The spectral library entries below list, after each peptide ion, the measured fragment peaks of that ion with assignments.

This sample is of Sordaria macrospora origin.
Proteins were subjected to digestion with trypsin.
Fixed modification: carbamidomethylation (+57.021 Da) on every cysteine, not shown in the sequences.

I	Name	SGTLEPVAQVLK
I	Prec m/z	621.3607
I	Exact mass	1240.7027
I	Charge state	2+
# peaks
	86.094 : 46.4 <L/I immonium>
	102.055 : 8.7 <E immonium>
	120.081 : 37.3
	129.102 : 12.7 <y1-H2O>
	136.076 : 29.0
	147.113 : 10.7 <y1>
	157.097 : 10.5
	171.113 : 7.6
	173.092 : 7.3
	173.129 : 8.4
	175.119 : 9.0
	185.128 : 12.6
	187.071 : 8.1
	187.144 : 23.4
	197.129 : 8.5
	200.103 : 7.8
	215.139 : 24.0
	219.149 : 16.1
	228.098 : 16.3 <b3-H2O>
	235.144 : 24.9
	243.134 : 19.0
	246.108 : 24.3 <b3>
	247.144 : 12.5
	263.139 : 8.7
	272.161 : 10.5 <internal GTL>
	287.174 : 12.5
	313.186 : 16.2
	318.180 : 17.2
	332.197 : 70.0
	341.181 : 10.7 <b4-H2O>
	343.197 : 6.0
	355.233 : 7.1
	377.743 : 7.6 <y7(2+)>
	378.204 : 9.0
	389.216 : 16.2
	396.225 : 12.7 <internal PVAQ>
	403.276 : 22.5
	426.732 : 13.5
	431.266 : 17.7
	457.281 : 7.4
	470.222 : 12.5 <b5-H2O>
	474.305 : 7.8
	495.290 : 13.5 <internal PVAQV>
	502.302 : 6.1
	536.318 : 9.4
	558.361 : 14.7 <y5>
	603.346 : 8.6
	608.377 : 6.5 <internal PVAQVL>
	658.347 : 5.7
	699.382 : 12.1
	725.388 : 6.9
	754.482 : 100.0 <y7>
	755.392 : 14.9 <b8>
	786.411 : 42.5
	828.420 : 11.7
	852.457 : 15.0
	865.508 : 8.6 <y8-H2O>
	880.454 : 6.6
	883.523 : 21.3 <y8>
	927.465 : 7.8
	957.472 : 11.2
	979.525 : 11.3
	1027.543 : 7.2
	1143.535 : 16.6
Chance of being right: 0.99

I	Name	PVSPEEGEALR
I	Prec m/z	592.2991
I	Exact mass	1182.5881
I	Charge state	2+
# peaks
	84.081 : 13.5
	86.097 : 52.5 <L/I immonium>
	86.508 : 3.9
	87.080 : 4.8
	101.071 : 4.4
	102.055 : 5.7 <E immonium>
	110.071 : 43.1
	112.087 : 3.4 <R-NH3 immonium>
	120.081 : 18.4
	126.429 : 5.4
	129.102 : 23.4
	130.086 : 10.1
	136.076 : 15.8
	138.055 : 49.5
	138.066 : 7.0
	147.113 : 16.4
	157.134 : 13.6
	169.133 : 85.0 <a2>
	175.119 : 18.2 <y1>
	185.093 : 5.2
	185.128 : 6.6
	187.109 : 5.6
	197.128 : 46.7 <b2>
	198.119 : 5.5
	202.053 : 26.5
	209.140 : 46.2
	215.139 : 4.6
	216.096 : 3.1
	219.080 : 33.9
	229.117 : 4.7
	237.135 : 35.1
	284.160 : 31.4 <b3>
	292.140 : 16.8
	320.135 : 5.6
	342.201 : 6.5
	359.242 : 4.8 <y3>
	419.202 : 4.4
	448.275 : 7.1
	450.723 : 15.4 <y8(2+)>
	477.240 : 6.5
	483.202 : 4.1
	494.244 : 10.0 <y9(2+)>
	534.261 : 32.3
	545.304 : 12.9 <y5>
	560.280 : 13.6
	560.798 : 7.2
	583.293 : 4.7 <precursor-H2O(2+)>
	587.373 : 19.7
	674.350 : 26.8 <y6>
	704.372 : 7.4
	729.391 : 26.2
	761.387 : 25.1
	803.384 : 12.2 <y7>
	818.414 : 53.2
	900.441 : 95.6 <y8>
	947.500 : 58.6
	965.477 : 64.5
	969.463 : 5.2 <y9-H2O>
	987.264 : 3.5
	987.474 : 100.0 <y9>
	988.459 : 4.8
	999.458 : 8.5
	1046.573 : 5.9
	1086.548 : 10.2 <y10>
Chance of being right: 0.99

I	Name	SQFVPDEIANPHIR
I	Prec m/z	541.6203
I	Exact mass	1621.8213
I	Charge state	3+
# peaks
	120.081 : 20.6 <F immonium>
	129.102 : 10.3
	130.086 : 10.8
	136.076 : 3.9
	147.113 : 16.7
	159.092 : 4.3
	164.034 : 5.6
	175.119 : 16.1 <y1>
	181.060 : 20.1
	185.092 : 9.7 <internal PD-CO>
	187.144 : 4.6
	197.128 : 4.9 <internal VP>
	198.088 : 4.4 <b2-H2O>
	199.071 : 11.2 <b2-NH3>
	213.087 : 27.0 <internal PD>
	215.139 : 8.6
	216.098 : 100.0 <b2>
	219.149 : 22.5 <internal FV-CO>
	235.118 : 3.9 <internal PH>
	243.108 : 5.4
	247.144 : 5.2 <internal FV>
	253.130 : 6.9
	260.197 : 6.8
	288.203 : 5.6 <y2>
	318.145 : 5.0
	342.129 : 48.9 <internal PDE>
	346.138 : 6.8 <b3-NH3>
	354.139 : 8.3
	356.192 : 5.1
	363.166 : 47.3 <b3>
	372.153 : 4.1
	394.226 : 3.8
	409.208 : 4.4
	425.262 : 5.1 <y3>
	427.219 : 11.1
	433.256 : 4.2
	455.213 : 13.2 <internal PDEI>
	462.234 : 5.1 <b4>
	485.235 : 5.1
	487.323 : 5.5
	505.294 : 3.9
	522.315 : 74.0 <y4>
	526.248 : 10.7 <internal PDEIA>
	548.284 : 58.7
	581.304 : 33.6 <y10(2+)>
	593.794 : 6.6
	598.344 : 9.9
	615.379 : 15.5
	619.320 : 89.6
	636.359 : 40.8 <y5>
	640.294 : 9.9 <internal PDEIAN>
	674.359 : 7.0
	702.361 : 9.3
	707.394 : 86.6 <y6>
	726.408 : 9.1
	744.426 : 32.2
	766.354 : 43.1
	820.480 : 37.8 <y7>
	851.445 : 4.2
	857.512 : 25.3
	879.436 : 4.4
	949.519 : 37.1 <y8>
	1064.546 : 43.1 <y9>
	1161.597 : 44.3 <y10>
Chance of being right: 0.90